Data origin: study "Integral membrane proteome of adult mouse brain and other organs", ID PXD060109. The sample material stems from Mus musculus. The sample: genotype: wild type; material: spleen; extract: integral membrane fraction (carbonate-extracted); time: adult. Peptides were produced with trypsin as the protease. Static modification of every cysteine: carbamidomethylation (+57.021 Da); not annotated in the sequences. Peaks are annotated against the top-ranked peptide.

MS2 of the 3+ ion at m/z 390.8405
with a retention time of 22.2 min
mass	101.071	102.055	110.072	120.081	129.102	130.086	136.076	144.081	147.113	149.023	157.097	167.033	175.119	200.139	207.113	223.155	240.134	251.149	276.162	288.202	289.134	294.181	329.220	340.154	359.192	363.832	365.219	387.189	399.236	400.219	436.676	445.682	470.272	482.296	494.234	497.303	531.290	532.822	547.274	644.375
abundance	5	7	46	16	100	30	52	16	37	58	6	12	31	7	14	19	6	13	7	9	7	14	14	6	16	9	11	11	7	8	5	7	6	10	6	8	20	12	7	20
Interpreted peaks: y1 +K 147.113, y2 +F 294.181, y3 +A 365.219, b2 +AK 200.139, y1-H2O 129.102, y1-NH3 130.086, immonium F 120.081
ID: AKDDDNM[+15.9949]AFK [high]
PTMs: oxidation on M7 | Formula: C48H75N13O19S | Precursor error: -2.2 ppm | Bond coverage: 4 of 9 | Protein: Monocarboxylate transporter 10 (Slc16a10, Q3U9N9) | Neutral mass: 1169.500 Da | Residues the ladder does not order: A1-K2, D3-M7